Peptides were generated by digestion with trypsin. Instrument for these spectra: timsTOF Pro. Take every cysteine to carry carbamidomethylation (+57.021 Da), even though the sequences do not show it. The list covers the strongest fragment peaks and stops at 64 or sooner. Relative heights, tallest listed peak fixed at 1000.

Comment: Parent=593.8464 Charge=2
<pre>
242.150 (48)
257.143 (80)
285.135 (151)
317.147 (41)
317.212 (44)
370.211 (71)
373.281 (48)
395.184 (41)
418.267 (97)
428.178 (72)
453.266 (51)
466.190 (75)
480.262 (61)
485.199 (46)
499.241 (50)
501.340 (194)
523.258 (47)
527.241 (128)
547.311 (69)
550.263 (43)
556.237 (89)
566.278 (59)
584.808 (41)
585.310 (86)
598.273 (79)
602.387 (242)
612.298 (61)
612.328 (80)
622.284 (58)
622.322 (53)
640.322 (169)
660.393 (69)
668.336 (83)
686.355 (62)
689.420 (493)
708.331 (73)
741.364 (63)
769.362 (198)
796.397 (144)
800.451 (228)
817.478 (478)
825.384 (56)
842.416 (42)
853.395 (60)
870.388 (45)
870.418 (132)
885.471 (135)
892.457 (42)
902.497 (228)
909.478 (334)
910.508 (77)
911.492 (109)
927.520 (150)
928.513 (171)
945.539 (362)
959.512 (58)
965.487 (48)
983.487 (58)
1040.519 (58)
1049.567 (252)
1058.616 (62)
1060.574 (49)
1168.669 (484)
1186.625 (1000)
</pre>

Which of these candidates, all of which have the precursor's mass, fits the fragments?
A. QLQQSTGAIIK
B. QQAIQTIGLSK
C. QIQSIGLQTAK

Best fit: A
Matched b and y ions: 10 for A, 1 for B and 5 for C.

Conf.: high
What each peak is: b2 242.150, QST internal 317.147, b3 370.211, y3 373.281, b4-H2O 480.262, y5 501.340, y6 602.387, b6-H2O 668.336, b6 686.355, y7 689.420, b8-H2O 796.397, y8-NH3 800.451, y8 817.478, b9-H2O 909.478, y9-H2O 927.520, y9-NH3 928.513, y9 945.539, y10 1058.616